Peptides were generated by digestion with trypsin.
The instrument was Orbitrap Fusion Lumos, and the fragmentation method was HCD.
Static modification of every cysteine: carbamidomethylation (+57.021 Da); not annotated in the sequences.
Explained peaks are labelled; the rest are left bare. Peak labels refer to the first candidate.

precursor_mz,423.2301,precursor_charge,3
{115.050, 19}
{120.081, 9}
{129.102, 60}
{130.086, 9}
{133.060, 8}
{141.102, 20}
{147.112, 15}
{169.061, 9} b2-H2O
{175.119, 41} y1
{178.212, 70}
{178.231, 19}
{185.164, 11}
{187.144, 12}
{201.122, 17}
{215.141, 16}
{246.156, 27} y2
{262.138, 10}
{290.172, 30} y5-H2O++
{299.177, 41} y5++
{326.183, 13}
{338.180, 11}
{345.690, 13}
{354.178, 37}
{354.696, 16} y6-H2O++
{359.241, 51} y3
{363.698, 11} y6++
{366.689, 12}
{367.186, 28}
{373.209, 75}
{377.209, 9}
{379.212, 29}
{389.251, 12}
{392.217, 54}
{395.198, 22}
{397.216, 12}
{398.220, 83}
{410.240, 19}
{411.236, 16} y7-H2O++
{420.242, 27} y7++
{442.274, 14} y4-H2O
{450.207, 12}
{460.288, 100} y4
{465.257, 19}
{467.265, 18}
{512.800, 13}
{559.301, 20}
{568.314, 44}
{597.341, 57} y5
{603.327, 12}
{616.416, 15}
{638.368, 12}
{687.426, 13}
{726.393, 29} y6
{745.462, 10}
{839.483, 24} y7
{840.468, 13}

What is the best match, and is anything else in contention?
EGK(gg)LEHTLAR 99%

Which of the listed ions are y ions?
y1, y2, y3, y4, y5, y6 and y7.

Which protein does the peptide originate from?
Calcium-transporting ATPase type 2C member 1 (ATP2C1, P98194), residues 144 to 153.

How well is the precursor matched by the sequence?
The m/z calculates to 423.2300, so the error is +0.3 ppm.